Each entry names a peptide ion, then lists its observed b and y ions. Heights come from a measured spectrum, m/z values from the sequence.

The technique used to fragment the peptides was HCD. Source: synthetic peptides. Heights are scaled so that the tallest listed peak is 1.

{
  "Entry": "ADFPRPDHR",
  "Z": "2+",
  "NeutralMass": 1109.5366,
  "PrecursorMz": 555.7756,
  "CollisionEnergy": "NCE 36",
  "Mz": [312.18, 799.37, 175.12, 462.74, 524.26, 936.43, 587.29, 187.07, 389.21],
  "abundance": [1.00, 0.55, 0.30, 0.25, 0.06, 0.05, 0.03, 0.02, 0.02],
  "ann": ["y2", "b7", "y1", "y7++", "y4", "b8", "b5", "b2", "y6++"]
}

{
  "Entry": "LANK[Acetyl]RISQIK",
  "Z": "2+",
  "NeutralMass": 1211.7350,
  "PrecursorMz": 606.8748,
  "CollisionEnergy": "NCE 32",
  "Mz": [953.55, 1066.64, 147.11, 550.33, 477.28, 260.20, 825.49, 514.81, 1028.62, 738.46, 625.38, 185.13, 475.29, 413.25, 744.47, 1099.66, 914.58, 369.73, 457.79, 299.17, 388.26, 469.28],
  "abundance": [1.00, 0.56, 0.55, 0.37, 0.36, 0.34, 0.25, 0.24, 0.22, 0.17, 0.16, 0.15, 0.13, 0.08, 0.08, 0.08, 0.06, 0.04, 0.04, 0.03, 0.03, 0.02],
  "ann": ["b8", "b9", "y1", "y9++", "b8++", "y2", "b7", "y8++", "y8", "b6", "b5", "b2", "y4", "b7++", "y6", "y9", "y7", "b6++", "y7++", "b3", "y3", "b4"]
}

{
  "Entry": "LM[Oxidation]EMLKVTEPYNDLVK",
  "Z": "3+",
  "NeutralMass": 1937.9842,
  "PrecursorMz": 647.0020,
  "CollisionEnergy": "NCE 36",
  "Mz": [848.45, 147.11, 1078.54, 751.40, 1177.61, 424.73, 588.34, 246.18, 261.13, 474.29, 521.21, 977.49, 359.27, 390.17, 1305.70, 847.41, 861.46, 653.36, 762.39, 634.29],
  "abundance": [1.00, 0.38, 0.37, 0.32, 0.28, 0.24, 0.23, 0.22, 0.18, 0.17, 0.17, 0.15, 0.14, 0.12, 0.10, 0.09, 0.08, 0.07, 0.07, 0.06],
  "ann": ["y7", "y1", "y9", "y6", "y10", "y7++", "y5", "y2", "b2", "y4", "b4", "y8", "y3", "b3", "y11", "b14++", "b7", "y11++", "b6", "b5"]
}